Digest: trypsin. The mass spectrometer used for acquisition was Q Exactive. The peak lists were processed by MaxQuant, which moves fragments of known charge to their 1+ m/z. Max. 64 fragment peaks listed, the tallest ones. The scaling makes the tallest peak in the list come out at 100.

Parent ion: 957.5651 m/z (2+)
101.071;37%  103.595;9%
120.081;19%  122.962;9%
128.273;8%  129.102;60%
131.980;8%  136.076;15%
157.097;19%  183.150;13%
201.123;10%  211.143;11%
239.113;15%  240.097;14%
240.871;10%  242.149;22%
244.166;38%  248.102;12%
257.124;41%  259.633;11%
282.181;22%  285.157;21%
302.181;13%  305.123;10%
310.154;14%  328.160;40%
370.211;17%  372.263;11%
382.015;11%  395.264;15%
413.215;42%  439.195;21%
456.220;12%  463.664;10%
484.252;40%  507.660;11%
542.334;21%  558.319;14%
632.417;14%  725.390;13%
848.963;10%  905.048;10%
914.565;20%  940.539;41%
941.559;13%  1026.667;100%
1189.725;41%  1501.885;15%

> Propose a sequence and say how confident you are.
(+43.01)-LQQAQLYPIAIFIKPK (0.90)

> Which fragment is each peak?
244.166 (y2+), 372.263 (y3+), 632.417 (y5+), 1026.667 (y9+), 1189.725 (y10+), 1501.885 (y13+), 157.097 (b1+), 285.157 (b2+), 413.215 (b3+), 484.252 (b4+), 725.390 (b6+), 129.102 (a1+), 183.150 (internal PI-CO), 211.143 (internal PI), 242.149 (internal QL), 257.124 (internal QQ), 282.181 (internal PIA), 328.160 (internal QQA), 395.264 (internal PIAI), 456.220 (internal QQAQ), 542.334 (internal PIAIF), 101.071 (imm. Q), 120.081 (imm. F), 136.076 (imm. Y)

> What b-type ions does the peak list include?
b1, b2, b3, b4 and b6.

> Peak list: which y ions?
y2, y3, y5, y9, y10 and y13.

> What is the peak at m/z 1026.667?
The peak at m/z 1026.667 comes from y9+, that is, the last 9 residues (PIAIFIKPK), charge 1+.